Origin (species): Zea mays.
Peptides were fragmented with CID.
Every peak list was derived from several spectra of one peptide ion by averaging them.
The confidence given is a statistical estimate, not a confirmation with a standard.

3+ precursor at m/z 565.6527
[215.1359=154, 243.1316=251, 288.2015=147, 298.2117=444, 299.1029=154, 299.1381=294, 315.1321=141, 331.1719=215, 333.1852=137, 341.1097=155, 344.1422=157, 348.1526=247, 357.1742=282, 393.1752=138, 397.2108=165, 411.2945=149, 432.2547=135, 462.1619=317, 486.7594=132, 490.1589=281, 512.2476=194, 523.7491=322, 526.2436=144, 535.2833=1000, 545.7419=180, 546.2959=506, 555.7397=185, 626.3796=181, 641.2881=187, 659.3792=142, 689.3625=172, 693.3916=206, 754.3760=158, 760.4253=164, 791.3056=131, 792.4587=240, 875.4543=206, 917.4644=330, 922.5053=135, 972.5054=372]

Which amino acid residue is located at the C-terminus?
R = arginine.

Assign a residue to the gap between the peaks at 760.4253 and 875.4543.
Subtraction gives 115.0290, which matches the residue mass of aspartate (D) (115.0269).

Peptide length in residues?
It has 16 residues.

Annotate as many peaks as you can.
y2 at 288.20, y4 at 432.25, y5 at 546.30, y6 at 659.38, y7 at 760.43, y8 at 875.45, y9 at 972.51, y9 2+ at 486.76, y10 2+ at 535.28, b3 at 298.21, b4 at 411.29, b6 at 626.38

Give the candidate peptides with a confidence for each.
LAILSQPPDTINGSIR
Certainty: almost certain, 99%

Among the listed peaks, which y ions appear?
y2, y4, y5, y6, y7, y8, y9 and y10.

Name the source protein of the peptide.
Phosphoenolpyruvate carboxylase 1 (PEP1, P04711), residues 654 to 669.